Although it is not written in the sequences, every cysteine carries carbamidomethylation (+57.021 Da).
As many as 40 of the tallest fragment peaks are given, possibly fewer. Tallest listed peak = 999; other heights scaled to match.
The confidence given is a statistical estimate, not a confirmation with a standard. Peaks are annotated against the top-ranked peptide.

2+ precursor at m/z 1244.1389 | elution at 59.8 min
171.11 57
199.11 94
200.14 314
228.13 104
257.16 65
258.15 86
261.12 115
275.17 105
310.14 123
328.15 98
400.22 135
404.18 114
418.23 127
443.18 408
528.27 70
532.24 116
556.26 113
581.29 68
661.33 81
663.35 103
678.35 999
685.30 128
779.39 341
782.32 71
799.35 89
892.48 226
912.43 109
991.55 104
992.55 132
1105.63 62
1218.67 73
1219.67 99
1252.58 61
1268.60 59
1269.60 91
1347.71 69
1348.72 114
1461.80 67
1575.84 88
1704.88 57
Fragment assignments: no assignments
Possible identities: no peptide assigned

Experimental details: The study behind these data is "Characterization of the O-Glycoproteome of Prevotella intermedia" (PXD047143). Species: Prevotella intermedia ATCC 25611 = DSM 20706. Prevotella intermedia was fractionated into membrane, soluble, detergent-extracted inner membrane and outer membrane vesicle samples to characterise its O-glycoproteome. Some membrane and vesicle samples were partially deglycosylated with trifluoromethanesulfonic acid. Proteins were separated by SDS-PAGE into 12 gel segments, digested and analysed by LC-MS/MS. Conditions of this sample: strain: ATCC 25611. For digestion, trypsin was used. Instrument | Orbitrap Fusion Lumos.